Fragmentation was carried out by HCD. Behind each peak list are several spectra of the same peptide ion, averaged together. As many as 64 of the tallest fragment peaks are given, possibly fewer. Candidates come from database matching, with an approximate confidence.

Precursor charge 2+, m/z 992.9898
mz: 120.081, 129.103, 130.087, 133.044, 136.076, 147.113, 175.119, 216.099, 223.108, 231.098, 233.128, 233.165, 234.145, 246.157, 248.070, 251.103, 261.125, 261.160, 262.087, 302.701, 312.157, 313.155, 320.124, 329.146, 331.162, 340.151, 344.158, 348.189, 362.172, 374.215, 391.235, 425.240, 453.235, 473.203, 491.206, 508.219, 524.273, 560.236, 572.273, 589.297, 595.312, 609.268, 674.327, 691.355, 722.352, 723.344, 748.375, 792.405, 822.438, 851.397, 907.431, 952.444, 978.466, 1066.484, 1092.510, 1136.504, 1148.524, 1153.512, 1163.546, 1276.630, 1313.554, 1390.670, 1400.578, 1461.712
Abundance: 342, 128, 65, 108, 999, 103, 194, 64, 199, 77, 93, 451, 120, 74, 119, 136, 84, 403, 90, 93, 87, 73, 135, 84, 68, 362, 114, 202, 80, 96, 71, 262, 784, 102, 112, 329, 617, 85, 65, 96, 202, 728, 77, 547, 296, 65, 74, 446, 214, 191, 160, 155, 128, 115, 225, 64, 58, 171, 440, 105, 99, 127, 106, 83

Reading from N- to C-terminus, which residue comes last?
The residue is arginine (R).

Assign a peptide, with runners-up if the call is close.
Q[-17.0265]EVLAANIANADTPGYQAR, 99%

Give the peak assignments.
136.076 is Imm-Y, 453.235 is b4, 524.273 is b5, 691.355 is y6, 792.405 is y7, 1163.546 is y11, 340.151 is b3, 722.352 is y14-H2O 2+, 425.240 is a4, 1092.510 is y10, 822.438 is b8, 595.312 is b6, 175.119 is y1, 907.431 is y8, 978.466 is y9, 1390.670 is y13, 1276.630 is y12, 374.215 is y3, 312.157 is a3, 1461.712 is y14, 674.327 is y6-NH3, 246.157 is y2

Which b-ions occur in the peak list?
b3, b4, b5, b6 and b8.

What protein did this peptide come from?
Flagellar basal body rod protein FlgB (flgB, P0ABW9), residues 23 to 41.

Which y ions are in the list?
y1, y2, y3, y6, y7, y8, y9, y10, y11, y12, y13 and y14.